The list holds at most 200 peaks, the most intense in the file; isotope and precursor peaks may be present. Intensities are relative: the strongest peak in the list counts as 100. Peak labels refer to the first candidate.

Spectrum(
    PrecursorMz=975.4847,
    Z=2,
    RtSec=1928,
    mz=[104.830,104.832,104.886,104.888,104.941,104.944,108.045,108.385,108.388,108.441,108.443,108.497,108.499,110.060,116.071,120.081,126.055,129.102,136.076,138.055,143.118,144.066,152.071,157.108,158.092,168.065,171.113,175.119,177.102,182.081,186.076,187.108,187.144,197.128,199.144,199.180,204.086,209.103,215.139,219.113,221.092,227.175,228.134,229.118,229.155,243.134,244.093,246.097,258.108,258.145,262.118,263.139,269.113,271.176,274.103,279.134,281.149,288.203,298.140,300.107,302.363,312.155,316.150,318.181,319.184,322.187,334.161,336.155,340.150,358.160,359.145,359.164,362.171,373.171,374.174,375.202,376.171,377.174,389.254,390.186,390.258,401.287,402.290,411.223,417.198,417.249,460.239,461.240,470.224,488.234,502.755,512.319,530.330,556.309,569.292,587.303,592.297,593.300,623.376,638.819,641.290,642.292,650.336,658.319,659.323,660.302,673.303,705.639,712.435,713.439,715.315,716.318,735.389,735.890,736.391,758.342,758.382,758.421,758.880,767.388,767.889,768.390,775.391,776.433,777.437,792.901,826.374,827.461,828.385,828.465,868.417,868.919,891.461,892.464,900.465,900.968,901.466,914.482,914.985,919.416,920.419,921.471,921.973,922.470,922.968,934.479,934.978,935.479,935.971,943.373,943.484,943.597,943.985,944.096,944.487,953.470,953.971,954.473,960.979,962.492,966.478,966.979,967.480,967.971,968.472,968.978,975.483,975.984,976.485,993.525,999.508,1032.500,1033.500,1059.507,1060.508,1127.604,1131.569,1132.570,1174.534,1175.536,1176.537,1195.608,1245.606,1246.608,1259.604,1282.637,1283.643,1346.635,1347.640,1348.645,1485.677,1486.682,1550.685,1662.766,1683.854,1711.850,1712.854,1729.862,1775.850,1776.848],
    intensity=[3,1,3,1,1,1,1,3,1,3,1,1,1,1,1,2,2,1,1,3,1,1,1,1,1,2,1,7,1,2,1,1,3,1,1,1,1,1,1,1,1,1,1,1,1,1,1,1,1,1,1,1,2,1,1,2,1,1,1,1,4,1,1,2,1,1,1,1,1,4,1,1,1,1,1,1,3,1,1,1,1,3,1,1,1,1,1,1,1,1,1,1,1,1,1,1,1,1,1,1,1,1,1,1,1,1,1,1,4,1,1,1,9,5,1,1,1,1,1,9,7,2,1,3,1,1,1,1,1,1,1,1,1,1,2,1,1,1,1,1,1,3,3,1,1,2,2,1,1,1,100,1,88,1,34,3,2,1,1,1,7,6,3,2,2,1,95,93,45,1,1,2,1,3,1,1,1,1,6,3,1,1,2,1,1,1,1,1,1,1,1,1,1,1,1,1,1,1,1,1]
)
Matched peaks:
y1 175.119
y2 288.203
y3 401.287
y4 530.330
y6 776.433
y7 891.461
y11++ 638.819
y14++ 767.388
y16++ 868.417
b2 215.139
b4 417.198
b5 488.234
b6 587.303
b11 1059.507
b12 1174.534
b16 1662.766
b17 1775.850
y1-H2O 157.108
y1-NH3 158.092
y2-NH3 271.176
y4-H2O 512.319
y6-CH4SO 712.435
y6-H2O 758.421
y7-CH4SO 827.461
y11-NH3 1259.604
y12-NH3 1346.635
y14-CH4SO++ 735.389
y14-H2O++ 758.382
b2-H2O 197.128
b5-H2O 470.224
b6-H2O 569.292
b15-CH4SO 1485.677
b17-CH4SO 1711.850
a2 187.144
a5 460.239
prec-CH4SO++ 943.484
prec-H2O++ 966.478
prec++ 975.483
int. AVS 258.145
int. SDA 274.103
int. ISD-H2O 298.140
int. ISD 316.150
int. SDAV 373.171
y3 M+1 402.290
y6-CH4SO M+1 713.439
y14-CH4SO++ M+1 735.890
y14-CH4SO++ M+2 736.391
y14-H2O++ M+1 758.880
y14++ M+1 767.889
y14++ M+2 768.390
y6 M+1 777.437
y7-CH4SO M+1 828.465
y16++ M+1 868.919
y7 M+1 892.464
prec-CH4SO++ M+1 943.985
prec-CH4SO++ M+2 944.487
prec-H2O++ M+1 966.979
prec-H2O++ M+2 967.480
prec++ M+1 975.984
prec++ M+2 976.485
b11 M+1 1060.508
b12 M+1 1175.536
b12 M+2 1176.537
y12-NH3 M+1 1347.640
y12-NH3 M+2 1348.645
b15-CH4SO M+1 1486.682
b17-CH4SO M+1 1712.854
b17 M+1 1776.848
Best candidate: TISDAVSGGRDDVM(+15.99)EILR
P(correct): 90%
Cleavages seen: 11 of 17
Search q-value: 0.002

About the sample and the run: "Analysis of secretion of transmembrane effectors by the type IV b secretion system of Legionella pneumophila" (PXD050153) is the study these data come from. The sample was taken from Legionella pneumophila. Protein cleavage by trypsin. Run on Q Exactive, fragmented with HCD.